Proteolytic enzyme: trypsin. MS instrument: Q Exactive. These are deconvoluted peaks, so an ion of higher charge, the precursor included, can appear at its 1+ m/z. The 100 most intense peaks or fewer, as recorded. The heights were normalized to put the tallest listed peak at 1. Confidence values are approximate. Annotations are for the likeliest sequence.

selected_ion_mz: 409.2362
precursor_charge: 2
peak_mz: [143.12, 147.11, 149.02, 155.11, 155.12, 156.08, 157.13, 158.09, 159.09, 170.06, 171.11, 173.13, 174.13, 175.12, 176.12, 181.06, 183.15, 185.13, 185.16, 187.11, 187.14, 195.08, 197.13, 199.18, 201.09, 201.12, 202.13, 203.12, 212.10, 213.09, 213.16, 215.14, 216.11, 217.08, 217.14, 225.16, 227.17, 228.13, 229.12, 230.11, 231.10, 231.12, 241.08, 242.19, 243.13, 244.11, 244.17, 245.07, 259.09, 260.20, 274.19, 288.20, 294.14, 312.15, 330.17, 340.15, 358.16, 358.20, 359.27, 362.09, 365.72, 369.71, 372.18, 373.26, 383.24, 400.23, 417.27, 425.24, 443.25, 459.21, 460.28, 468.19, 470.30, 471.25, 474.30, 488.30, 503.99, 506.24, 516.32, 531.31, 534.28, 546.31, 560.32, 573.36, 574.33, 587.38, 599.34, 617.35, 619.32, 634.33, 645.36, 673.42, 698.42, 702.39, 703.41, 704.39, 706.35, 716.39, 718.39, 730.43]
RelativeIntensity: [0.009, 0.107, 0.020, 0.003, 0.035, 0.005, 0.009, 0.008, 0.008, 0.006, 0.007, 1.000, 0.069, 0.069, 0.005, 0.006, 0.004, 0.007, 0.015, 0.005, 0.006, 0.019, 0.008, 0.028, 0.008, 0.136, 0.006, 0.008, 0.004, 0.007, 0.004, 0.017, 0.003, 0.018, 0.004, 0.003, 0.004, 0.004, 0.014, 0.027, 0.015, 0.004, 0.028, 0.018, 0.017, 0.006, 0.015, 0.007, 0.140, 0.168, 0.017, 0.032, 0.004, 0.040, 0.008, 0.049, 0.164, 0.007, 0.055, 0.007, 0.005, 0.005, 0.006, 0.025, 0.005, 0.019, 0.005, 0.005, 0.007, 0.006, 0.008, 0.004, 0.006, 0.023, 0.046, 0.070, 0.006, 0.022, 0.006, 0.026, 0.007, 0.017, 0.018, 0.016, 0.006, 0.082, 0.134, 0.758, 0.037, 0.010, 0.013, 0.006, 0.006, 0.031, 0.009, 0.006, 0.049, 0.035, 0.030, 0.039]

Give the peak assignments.
y1: 147.11
a2: 173.13
a2 13C: 174.13
internal-VI-28: 185.16
b2: 201.12
b2 13C: 202.13
internal-VI: 213.16
internal-IE-28: 215.14
internal-EV: 229.12
internal-EE-28: 231.10
internal-EE-18: 241.08
y2-18: 242.19
internal-IE: 243.13
internal-EE: 259.09
y2: 260.20
b3-18: 312.15
b3: 330.17
internal-EEV-18: 340.15
internal-EEV: 358.16
y3: 359.27
y6^2: 365.72
prec-18^2: 400.23
b4: 459.21
y4-18: 470.30
y4: 488.30
y5-18: 599.34
y5: 617.35
y6: 730.43

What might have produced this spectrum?
SIEEVIK
Est. probability: 0.95

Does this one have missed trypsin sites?
None present.

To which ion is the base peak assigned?
The peak at m/z 173.13 belongs to a2, i.e. the first 2 residues (SI), charge 1+, minus CO.

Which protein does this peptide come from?
Retinaldehyde dehydrogenase 3 (ALDH1A3, P47895), residues 424 to 430 (not unique: other genes encoding it, 1).